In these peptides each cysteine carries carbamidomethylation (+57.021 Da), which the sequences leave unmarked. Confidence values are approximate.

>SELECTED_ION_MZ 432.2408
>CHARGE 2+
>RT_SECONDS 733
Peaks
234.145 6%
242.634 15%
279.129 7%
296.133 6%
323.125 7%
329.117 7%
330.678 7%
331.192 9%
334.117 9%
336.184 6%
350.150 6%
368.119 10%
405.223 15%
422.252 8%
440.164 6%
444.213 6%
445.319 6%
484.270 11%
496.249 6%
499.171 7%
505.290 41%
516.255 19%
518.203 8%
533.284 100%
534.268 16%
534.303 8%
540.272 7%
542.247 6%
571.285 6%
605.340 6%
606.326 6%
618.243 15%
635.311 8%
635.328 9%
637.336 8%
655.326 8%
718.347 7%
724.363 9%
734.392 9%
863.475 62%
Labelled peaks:
mz,ion
234.145,y2
331.192,y3
606.326,y5
405.223,b3
533.284,b4
516.255,b4-NH3
505.290,a4
863.475,precursor
Candidate peptides:
1. RTFQPSK: 95%
Mods: none; Chemical formula: C38H62N12O11; Calculated mass: 862.4661 Da; Bonds covered: 4 of 6; Protein match: Large ribosomal subunit protein bL34 (rpmH, B8H1F0); Position in protein: 3-9; Measured neutral mass: 862.467 Da

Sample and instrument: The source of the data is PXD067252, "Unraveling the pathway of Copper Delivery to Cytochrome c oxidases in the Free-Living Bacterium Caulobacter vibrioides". The sample is from Caulobacter vibrioides NA1000. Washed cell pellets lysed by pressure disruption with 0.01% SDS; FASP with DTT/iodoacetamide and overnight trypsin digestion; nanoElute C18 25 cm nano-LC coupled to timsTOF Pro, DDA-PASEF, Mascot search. The sample: strain: NA1000; material: whole cells. For digestion, trypsin was used. Instrument = timsTOF Pro.